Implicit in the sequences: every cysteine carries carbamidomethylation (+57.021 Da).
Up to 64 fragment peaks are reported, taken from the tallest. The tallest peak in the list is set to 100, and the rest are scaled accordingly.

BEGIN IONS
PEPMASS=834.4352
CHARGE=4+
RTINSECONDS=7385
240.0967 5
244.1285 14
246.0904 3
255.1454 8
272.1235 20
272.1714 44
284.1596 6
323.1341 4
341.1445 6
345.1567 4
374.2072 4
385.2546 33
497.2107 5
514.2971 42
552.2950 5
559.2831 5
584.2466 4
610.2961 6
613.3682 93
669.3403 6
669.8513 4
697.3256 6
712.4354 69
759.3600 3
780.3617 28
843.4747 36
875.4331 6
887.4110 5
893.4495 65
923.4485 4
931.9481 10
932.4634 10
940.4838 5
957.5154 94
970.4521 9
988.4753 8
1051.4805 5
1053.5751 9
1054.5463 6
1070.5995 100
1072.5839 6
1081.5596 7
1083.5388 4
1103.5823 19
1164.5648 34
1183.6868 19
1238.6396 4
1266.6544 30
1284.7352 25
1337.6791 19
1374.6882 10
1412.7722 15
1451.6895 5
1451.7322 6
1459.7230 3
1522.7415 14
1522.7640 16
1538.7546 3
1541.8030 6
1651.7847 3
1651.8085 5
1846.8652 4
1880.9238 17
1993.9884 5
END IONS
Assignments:
272.1714: y2 +PR
385.2546: y3 +I
514.2971: y4 +E
613.3682: y5 +V
712.4354: y6 +V
843.4747: y7 +M
957.5154: y8 +N
1070.5995: y9 +L
1183.6868: y10 +I
1284.7352: y11 +T
272.1235: b3 +DGV
1051.4805: b10
1164.5648: b11 +I
255.1454: y2-NH3
940.4838: y8-NH3
1053.5751: y9-NH3
244.1285: a3
246.0904: int(NM)
284.1596: int(PVS)
345.1567: int(NMV)
374.2072: int(PLY)
497.2107: int(PFHD)
559.2831: int(PLYAN)
610.2961: int(PFHDI)
Rank 1: DGVPVSPFHDIPLYANAEQTILNMVVEIPR (high)
Molecular formula: C151H236N38O45S | Explained intensity: 64% | Bond coverage: 13 of 29 | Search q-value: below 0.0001 | Taxon: Sordaria macrospora | Order not fixed by the main ion series: D1-V3, P4-D10, P12-Q19, P29-R30

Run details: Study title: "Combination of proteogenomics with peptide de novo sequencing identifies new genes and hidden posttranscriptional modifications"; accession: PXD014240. The sample analysed here came from Sordaria macrospora. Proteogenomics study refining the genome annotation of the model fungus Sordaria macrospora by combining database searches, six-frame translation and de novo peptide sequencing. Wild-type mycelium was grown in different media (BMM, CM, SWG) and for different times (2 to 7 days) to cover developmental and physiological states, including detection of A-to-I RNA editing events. Conditions of this sample: strain: R19027 (wild type); genotype: wild type; genome: PRJNA391581; material: mycelium; time: 7 days; medium: BMM liquid medium; method: trypsin digestion, pH 8. Peptides were produced with trypsin as the protease.